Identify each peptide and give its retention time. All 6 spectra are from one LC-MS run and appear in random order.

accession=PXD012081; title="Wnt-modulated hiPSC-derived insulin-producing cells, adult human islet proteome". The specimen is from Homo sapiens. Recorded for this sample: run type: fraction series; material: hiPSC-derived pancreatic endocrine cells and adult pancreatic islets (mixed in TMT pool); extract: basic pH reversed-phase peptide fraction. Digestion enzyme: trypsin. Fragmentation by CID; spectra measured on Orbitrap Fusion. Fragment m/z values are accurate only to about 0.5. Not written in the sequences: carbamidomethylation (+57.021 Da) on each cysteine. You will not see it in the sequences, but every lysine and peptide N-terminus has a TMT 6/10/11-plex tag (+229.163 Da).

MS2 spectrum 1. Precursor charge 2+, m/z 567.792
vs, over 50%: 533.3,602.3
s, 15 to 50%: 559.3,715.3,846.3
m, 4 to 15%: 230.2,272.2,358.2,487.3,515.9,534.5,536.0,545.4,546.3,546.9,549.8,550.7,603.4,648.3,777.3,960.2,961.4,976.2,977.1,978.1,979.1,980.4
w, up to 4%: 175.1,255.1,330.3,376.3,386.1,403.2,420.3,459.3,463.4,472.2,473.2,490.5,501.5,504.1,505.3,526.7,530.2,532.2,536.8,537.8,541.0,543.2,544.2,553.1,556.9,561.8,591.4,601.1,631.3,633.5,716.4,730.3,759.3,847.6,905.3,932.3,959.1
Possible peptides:
1. QEDIMNR: 99%
Peak annotations: b3+ = 602.3 | y4+ = 533.3 | b4+ = 715.3 | b5+ = 846.3 | b6+ = 960.2 | b2+ = 487.3 | y4+ iso1 = 534.5 | y5+ = 648.3 | b3+ iso1 = 603.4 | y6+ = 777.3 | b1+ = 358.2 | y2-NH3+ = 272.2 | y1+ = 175.1 | b4+ iso1 = 716.4 | a1+ = 330.3 | y3+ = 420.3 | y3-NH3+ = 403.2
Recorded at 24.3 min

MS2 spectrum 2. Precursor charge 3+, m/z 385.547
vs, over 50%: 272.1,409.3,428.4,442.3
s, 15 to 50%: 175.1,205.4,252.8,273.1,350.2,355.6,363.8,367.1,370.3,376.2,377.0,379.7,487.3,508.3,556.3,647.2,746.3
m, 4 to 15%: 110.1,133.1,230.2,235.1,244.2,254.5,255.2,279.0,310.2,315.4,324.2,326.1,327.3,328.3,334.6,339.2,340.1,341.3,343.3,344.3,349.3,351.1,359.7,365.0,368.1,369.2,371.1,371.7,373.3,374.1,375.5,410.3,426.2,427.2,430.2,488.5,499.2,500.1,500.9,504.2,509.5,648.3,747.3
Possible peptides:
1. SLGCVHPR: 99%
Peak annotations: y2+ = 272.1 | y3+ = 409.3 | b6++ = 442.3 | b4+ = 647.2 | b5+ = 746.3 | y3++ = 205.4 | precursor-H2O+++ = 379.7 | b3+ = 487.3 | y4+ = 508.3 | y1+ = 175.1 | y3+ iso1 = 410.3 | b4++ = 324.2 | b2+ = 430.2 | y5++ = 334.6 | b5+ iso1 = 747.3 | b4+ iso1 = 648.3 | y4+ iso1 = 509.5 | b4-H2O++ = 315.4 | imm H = 110.1
Recorded at 23.6 min

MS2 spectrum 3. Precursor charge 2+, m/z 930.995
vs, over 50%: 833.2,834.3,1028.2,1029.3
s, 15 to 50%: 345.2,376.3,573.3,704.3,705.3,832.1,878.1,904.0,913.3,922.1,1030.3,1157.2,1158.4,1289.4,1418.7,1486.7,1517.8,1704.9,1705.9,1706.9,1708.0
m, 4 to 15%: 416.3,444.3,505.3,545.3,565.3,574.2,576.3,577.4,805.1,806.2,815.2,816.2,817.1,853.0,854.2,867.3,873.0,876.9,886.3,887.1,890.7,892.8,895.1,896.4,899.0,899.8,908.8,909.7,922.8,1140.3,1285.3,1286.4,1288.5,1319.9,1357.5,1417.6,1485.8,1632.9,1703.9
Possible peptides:
1. DVEMEPVQQAEK: 99%
Peak annotations: b7+ = 1029.3 | b5+ = 833.2 | y7+ = 1028.2 | y4+ or b4+ = 704.3 | b3+ = 573.3 | b7+ iso1 = 1030.3 | y1+ = 376.3 | b1+ = 345.2 | b8+ or y8+ = 1157.2 | precursor-H2O++ = 922.1 | y5+ = 832.1 | y9+ = 1288.5 | b3+ iso1 = 574.2 | y3+ = 576.3 | b5-H2O+ or y5-NH3+ = 815.2 | a5+ = 805.1 | b2+ = 444.3 | b8-NH3+ or y8-NH3+ = 1140.3 | y2+ = 505.3 | y10+ = 1417.6 | a2+ = 416.3 | y3+ iso1 = 577.4 | b9+ = 1285.3 | a3+ = 545.3
Recorded at 72.0 min

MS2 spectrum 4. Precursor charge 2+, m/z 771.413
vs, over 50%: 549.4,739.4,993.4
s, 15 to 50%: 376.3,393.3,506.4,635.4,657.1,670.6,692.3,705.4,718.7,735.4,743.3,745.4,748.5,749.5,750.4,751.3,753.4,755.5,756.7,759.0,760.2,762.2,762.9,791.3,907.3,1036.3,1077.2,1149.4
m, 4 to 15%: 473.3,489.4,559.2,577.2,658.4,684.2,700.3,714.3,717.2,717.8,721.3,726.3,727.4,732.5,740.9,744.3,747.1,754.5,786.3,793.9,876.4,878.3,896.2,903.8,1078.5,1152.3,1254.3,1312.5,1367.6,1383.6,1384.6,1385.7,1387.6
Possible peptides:
1. YIEGVSDFNLR: 99%
Peak annotations: b7+ = 993.4 | y4+ = 549.4 | y8+ = 907.3 | b3+ = 635.4 | y6++ = 376.3 | y10+ = 1149.4 | y9+ = 1036.3 | y6+ = 751.3 | b2+ = 506.4 | b1+ = 393.3 | b5+ = 791.3 | b4+ = 692.3 | b6+ = 878.3 | b10+ = 1367.6
Recorded at 124.3 min

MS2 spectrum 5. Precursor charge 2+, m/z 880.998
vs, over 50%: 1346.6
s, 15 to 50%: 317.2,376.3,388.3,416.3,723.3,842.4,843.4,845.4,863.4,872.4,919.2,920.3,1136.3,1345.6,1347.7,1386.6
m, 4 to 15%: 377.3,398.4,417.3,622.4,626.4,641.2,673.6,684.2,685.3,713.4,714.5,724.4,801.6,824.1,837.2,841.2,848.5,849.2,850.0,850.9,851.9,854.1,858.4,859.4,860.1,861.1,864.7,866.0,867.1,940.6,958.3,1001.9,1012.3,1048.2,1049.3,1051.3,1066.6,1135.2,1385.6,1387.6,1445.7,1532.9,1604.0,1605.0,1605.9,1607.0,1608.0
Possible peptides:
1. SVPLSEPVTMDK: 99%
Peak annotations: y10+ = 1345.6 | b2+ = 416.3 | y6+ = 919.2 | y1+ = 376.3 | b6+ = 842.4 | b1+ = 317.2 | y4+ = 723.3 | a2+ = 388.3 | b2+ iso1 = 417.3 | b5+ = 713.4 | b11+ = 1385.6 | b4+ = 626.4 | y1+ iso1 = 377.3 | y3+ = 622.4 | y10++ = 673.6 | y4+ iso1 = 724.4
Recorded at 114.4 min

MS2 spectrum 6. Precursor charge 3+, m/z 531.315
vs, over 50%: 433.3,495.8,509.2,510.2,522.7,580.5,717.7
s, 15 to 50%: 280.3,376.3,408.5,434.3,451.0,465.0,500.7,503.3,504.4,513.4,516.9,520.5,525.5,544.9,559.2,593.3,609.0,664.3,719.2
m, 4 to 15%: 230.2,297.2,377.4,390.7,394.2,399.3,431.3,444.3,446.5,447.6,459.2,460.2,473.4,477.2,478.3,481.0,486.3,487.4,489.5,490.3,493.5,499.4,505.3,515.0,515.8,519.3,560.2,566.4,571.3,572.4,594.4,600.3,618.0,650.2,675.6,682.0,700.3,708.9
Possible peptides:
1. RTLQSLACGK: 95%
Peak annotations: b8++ = 580.5 | y2+ = 433.3 | b7++ = 500.7 | b6++ = 465.0 | y3+ = 593.3 | y4+ = 664.3 | y1+ = 376.3 | precursor-H2O+++ = 525.5 | b9++ = 609.0 | b5++ = 408.5 | y2+ iso1 = 434.3 | b2+ = 487.4 | y1+ iso1 = 377.4 | a3+ = 572.4 | y3+ iso1 = 594.4
Recorded at 57.4 min